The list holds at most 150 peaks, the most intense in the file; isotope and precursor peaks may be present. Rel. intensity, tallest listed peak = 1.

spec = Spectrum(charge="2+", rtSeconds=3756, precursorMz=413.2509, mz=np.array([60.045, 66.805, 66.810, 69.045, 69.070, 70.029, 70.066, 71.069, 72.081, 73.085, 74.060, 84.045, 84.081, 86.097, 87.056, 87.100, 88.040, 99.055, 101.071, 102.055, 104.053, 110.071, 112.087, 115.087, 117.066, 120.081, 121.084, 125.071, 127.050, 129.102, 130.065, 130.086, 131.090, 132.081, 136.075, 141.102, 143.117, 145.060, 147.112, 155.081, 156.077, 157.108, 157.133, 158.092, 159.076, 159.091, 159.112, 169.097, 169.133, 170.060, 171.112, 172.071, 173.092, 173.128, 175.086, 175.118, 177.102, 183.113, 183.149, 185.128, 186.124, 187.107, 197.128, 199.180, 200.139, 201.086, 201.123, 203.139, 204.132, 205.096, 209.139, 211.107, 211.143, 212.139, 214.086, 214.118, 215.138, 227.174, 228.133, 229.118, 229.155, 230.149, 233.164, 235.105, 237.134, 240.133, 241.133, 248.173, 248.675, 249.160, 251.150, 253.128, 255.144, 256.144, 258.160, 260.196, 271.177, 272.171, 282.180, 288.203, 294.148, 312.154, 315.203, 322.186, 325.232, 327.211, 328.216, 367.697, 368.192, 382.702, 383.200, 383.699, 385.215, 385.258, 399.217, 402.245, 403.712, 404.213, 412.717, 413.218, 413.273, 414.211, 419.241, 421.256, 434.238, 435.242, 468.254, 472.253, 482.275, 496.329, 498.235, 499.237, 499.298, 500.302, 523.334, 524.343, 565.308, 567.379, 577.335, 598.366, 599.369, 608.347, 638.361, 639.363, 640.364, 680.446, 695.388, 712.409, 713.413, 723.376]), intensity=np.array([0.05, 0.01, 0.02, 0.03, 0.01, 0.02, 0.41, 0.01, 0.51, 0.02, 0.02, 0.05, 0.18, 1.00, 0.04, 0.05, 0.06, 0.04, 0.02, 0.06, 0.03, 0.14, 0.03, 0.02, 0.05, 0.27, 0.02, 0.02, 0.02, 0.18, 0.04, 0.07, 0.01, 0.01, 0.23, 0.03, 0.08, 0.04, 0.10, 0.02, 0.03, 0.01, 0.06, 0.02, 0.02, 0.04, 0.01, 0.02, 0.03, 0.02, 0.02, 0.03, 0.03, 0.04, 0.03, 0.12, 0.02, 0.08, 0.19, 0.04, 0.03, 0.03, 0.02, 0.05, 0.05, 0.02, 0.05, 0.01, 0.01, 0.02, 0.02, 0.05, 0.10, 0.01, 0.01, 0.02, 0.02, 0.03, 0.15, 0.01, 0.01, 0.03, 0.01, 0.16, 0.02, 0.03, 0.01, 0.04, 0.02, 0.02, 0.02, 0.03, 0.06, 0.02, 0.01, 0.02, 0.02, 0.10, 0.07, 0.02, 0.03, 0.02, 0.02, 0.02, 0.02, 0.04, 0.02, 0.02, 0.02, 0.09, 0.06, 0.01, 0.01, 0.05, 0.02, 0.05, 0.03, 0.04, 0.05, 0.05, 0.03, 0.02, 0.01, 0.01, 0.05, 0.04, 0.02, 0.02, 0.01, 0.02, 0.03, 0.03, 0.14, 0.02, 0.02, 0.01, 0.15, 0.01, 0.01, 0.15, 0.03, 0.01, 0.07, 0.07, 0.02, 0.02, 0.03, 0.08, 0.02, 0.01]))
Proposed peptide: LNVNLPR, probability 0.99
PTMs: none
Formula: C36H64N12O10
Mass error: +0.5 ppm
Share of listed intensity explained: 43%
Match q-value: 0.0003
Neutral mass: 824.487 Da
Residues whose order the peaks leave open: none
What each peak is: y1 (175.118); y2 (272.171); y3 (385.258); y4 (499.298); y5 (598.366); y6 (712.409); b2 (228.133); y1-H2O (157.108); y1-NH3 (158.092); y2-NH3 (255.144); y4-NH3 (482.275); y6-NH3 (695.388); b2-NH3 (211.107); a2 (200.139); int. LP-CO (183.149); int. NV-CO (186.124); int. LP (211.143); int. NV (214.118); imm(P) (70.066); imm(V) (72.081); imm(L/I) (86.097); imm(N) (87.056); imm(R-NH3) (112.087); imm(P) iso1 (71.069); imm(V) iso1 (73.085); imm(L/I) iso1 (87.100); y2-NH3 iso1 (256.144); y4 iso1 (500.302); y5 iso1 (599.369); y6 iso1 (713.413)

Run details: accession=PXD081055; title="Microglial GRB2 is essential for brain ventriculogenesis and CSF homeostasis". The biological material was derived from Mus musculus. Experimental condition: material: whole brain; genotype: wild type (Grb2 fl/fl control). Protein digestion was performed with trypsin. Instrument and fragmentation method: Q Exactive Plus, HCD.